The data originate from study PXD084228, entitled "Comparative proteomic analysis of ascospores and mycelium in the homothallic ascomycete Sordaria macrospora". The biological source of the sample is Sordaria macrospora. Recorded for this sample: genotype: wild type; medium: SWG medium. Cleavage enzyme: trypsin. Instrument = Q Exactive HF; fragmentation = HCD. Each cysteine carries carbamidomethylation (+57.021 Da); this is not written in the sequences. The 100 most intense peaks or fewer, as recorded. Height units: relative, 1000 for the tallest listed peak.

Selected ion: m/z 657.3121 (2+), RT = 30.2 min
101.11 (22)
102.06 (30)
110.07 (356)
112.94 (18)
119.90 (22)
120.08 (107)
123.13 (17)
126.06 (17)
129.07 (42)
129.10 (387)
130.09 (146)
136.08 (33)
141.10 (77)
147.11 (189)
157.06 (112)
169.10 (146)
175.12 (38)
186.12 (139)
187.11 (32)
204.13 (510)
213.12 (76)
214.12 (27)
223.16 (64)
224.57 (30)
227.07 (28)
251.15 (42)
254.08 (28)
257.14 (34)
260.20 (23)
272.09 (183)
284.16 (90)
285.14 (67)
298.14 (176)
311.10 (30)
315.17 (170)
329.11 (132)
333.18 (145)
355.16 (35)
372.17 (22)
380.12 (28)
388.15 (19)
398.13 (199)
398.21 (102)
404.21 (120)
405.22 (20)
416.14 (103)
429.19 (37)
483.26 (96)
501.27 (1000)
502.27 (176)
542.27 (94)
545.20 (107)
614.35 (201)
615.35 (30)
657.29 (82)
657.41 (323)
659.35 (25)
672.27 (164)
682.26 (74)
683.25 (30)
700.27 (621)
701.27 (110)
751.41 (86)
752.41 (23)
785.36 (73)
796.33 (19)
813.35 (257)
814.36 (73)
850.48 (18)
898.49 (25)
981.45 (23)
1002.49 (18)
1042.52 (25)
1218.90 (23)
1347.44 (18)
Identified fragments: 147.11: y1 +K; 204.13: y2 +G; 333.18: y3 +E; 404.21: y4 +A; 501.27: y5 +P; 614.35: y6 +I; 751.41: y7 +H; 898.49: y8 +F; 157.06: b1 +[Formyl]-Q; 272.09: b2 +D; 329.11: b3 +G; 416.14: b4 +S; 700.27: b6 +FH; 813.35: b7 +I; 981.45: b9 +PA; 129.10: y1-H2O; 130.09: y1-NH3; 186.12: y2-H2O; 187.11: y2-NH3; 315.17: y3-H2O; 483.26: y5-H2O; 254.08: b2-H2O; 311.10: b3-H2O; 398.13: b4-H2O; 545.20: b5-H2O; 682.26: b6-H2O; 683.25: b6-NH3; 796.33: b7-NH3; 129.07: a1; 388.15: a4; 672.27: a6; 785.36: a7; 141.10: int. PA-CO; 169.10: int. PA; 223.16: int. HI-CO; 251.15: int. HI; 257.14: int. FH-CO; 285.14: int. FH; 298.14: int. PAE; 355.16: int. PAEG; 372.17: int. SFH; 429.19: int. GSFH; 101.11: Imm-K; 102.06: Imm-E; 110.07: Imm-H; 120.08: Imm-F; 405.22: y4 iso1; 502.27: y5 iso1; 615.35: y6 iso1; 701.27: b6 iso1; 752.41: y7 iso1; 814.36: b7 iso1
Peptide call: [Formyl]-QDGSFHIPAEGK (probable, 90%)
Chemical formula: C57H84N16O20
Bond coverage: 11 of 11
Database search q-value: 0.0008
Source protein: 60S ribosomal protein L7 (SMACR_02108, A0A8S8ZG88)
Taxon: Sordaria macrospora
Observed mass: 1312.610 Da
Order not fixed by the main ion series: none